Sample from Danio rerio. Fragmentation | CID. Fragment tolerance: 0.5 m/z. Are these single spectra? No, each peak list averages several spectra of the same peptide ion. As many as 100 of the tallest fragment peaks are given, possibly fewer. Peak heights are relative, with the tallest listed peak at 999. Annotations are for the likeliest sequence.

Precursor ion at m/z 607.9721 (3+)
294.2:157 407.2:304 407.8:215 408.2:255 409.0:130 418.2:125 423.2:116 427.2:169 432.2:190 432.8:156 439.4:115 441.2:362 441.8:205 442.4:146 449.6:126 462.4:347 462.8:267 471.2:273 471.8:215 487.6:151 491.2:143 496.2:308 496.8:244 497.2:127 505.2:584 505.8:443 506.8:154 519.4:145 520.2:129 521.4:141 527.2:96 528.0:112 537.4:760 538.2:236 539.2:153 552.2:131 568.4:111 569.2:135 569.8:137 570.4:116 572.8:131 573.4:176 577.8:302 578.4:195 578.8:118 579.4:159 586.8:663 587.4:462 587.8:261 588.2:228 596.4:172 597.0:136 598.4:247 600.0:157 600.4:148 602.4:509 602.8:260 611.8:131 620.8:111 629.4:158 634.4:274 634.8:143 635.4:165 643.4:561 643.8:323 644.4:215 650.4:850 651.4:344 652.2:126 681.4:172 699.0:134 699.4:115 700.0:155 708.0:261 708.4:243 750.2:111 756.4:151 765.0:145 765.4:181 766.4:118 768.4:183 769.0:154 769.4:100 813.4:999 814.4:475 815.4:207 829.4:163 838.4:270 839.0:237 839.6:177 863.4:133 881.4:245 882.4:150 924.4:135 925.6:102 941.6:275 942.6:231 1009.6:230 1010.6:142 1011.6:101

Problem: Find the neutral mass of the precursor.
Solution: 1820.894 Da, where the mass equals 3 times (m/z − 1.00728).

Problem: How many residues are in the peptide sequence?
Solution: The peptide has 15 residues.

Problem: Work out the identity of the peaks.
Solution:
y4: 537.4
y5 +L: 650.4
y6 +Y: 813.4
y7 +Q: 941.6
y8^2+ +L: 528.0
b4: 423.2
b5 +E: 552.2
b6 +E: 681.4
b7 +S: 768.4
b8 +L: 881.4
b8^2+: 441.2
b9 +Q: 1009.6
b9^2+: 505.2
b10^2+ +Y: 586.8
b11^2+ +L: 643.4
b12^2+ +E: 708.0
b13^2+ +N: 765.0
y2 or a3: 294.2
p-18^3+: 602.4
y5 iso1: 651.4
y6 iso1: 814.4
b8 iso1: 882.4
b9 iso1: 1010.6

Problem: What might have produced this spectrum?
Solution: LAHTEESLQYLENFK
Reliability: firm, 99%
Lower-ranked matches: nothing close

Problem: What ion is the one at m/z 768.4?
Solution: m/z 768.4 corresponds to b7, i.e. the first 7 residues (LAHTEES), charge 1+.

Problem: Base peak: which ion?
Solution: m/z 813.4 corresponds to y6, i.e. the last 6 residues (YLENFK), charge 1+.

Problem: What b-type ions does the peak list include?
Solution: b4, b5, b6, b7, b8, b9, b10, b11, b12 and b13.

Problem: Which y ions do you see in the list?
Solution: y4, y5, y6, y7 and y8.